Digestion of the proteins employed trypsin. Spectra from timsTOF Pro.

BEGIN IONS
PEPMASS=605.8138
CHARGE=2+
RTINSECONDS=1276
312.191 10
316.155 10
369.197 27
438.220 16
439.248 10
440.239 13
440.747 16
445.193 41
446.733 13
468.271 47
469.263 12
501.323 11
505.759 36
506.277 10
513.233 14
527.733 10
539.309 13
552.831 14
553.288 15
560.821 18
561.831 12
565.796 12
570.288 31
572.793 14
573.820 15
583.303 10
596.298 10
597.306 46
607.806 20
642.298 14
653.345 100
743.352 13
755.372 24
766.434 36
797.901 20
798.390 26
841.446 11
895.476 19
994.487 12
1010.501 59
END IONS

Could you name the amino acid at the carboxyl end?
Arginine, R.

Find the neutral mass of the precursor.
By the relation M = (m/z − 1.00728) × 2, M is 1209.613 Da.

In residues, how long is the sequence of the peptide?
Peptide length = 11 residues.

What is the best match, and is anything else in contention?
SLDEINAVGHR, confident

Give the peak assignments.
316.16 [b3] | 369.20 [y3] | 445.19 [b4] | 468.27 [y4] | 505.76 [y9 2+] | 539.31 [y5] | 553.29 [y10-H2O 2+] | 597.31 [parent-NH3 2+] | 653.35 [y6] | 743.35 [b7] | 766.43 [y7] | 895.48 [y8] | 1010.50 [y9]